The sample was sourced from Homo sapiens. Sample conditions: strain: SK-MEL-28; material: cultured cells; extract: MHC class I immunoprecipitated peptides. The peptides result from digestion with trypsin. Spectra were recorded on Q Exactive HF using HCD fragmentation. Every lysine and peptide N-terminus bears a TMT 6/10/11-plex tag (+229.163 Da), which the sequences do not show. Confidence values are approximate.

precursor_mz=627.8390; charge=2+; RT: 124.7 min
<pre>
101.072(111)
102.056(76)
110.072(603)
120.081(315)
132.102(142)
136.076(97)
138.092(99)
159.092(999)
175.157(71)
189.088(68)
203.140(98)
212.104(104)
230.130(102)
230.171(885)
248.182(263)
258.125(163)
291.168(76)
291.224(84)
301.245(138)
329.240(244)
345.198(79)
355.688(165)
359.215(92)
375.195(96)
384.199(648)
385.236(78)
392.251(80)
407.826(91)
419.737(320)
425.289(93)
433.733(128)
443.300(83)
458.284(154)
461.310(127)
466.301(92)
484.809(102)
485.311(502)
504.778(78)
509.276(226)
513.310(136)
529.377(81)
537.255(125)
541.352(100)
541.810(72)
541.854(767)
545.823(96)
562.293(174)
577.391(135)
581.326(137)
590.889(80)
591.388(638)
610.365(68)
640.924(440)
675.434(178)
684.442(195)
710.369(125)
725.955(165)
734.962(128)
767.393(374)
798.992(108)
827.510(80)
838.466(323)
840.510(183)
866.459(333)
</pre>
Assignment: VHDEGVWAL
Probability: 0.99
Modified residues: only the fixed ones | Elemental formula: C55[13C]4H88N13[15N]O16 | Precursor mass error: +2.2 ppm | Share of listed intensity explained: 44% | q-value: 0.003 | Taxon: Homo sapiens | Termini: one end was not made by the enzyme | Stretches of unproven order: none
What each peak is:
159.092	imm W
230.171	tag ion
384.199	b(5)²⁺
110.072	imm H
767.393	b(5)
866.459	b(6)
838.466	a(6)
329.240	b(1)
562.293	b(8)²⁺
355.688	b(4)²⁺
132.102	y(1)
301.245	a(1)
581.326	b(3)
433.733	b(6)²⁺
710.369	b(4)
203.140	y(2)
375.195	b(5)-H2O²⁺
466.301	b(2)
102.056	imm E